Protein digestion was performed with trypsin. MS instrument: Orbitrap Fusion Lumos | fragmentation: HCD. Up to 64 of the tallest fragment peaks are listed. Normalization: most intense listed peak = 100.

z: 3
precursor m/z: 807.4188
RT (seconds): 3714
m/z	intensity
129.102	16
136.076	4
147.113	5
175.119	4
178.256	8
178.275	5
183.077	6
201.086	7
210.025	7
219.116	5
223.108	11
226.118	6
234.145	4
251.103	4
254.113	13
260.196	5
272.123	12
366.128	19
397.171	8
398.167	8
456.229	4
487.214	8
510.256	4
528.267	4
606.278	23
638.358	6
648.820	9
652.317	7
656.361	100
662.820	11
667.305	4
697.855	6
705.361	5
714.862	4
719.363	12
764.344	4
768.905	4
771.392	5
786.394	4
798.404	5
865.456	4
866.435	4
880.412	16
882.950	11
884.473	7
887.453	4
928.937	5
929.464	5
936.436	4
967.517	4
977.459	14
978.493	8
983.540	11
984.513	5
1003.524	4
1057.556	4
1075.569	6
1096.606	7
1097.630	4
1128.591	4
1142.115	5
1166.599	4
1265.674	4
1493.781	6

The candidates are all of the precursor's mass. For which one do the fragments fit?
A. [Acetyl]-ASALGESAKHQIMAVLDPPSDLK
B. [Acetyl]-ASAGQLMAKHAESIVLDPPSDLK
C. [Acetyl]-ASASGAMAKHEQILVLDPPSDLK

[Acetyl]-ASASGAMAKHEQILVLDPPSDLK, candidate C.

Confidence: firm
Fragment ions: y6 = 656.361, b12++ = 606.278, y1-H2O = 129.102, b3-H2O = 254.113, b3 = 272.123, b14++ = 719.363, b13++ = 662.820, b17++ = 882.950, y9 = 983.540, b6 = 487.214, int DPPS = 397.171, b5-H2O = 398.167, y8 = 884.473, b2 = 201.086, b2-H2O = 183.077, y6-H2O = 638.358, y2 = 260.196, y7 = 771.392, y1 = 147.113, b15++ = 768.905, y17++ = 967.517, int PPSDL = 510.256, b10-H2O = 936.436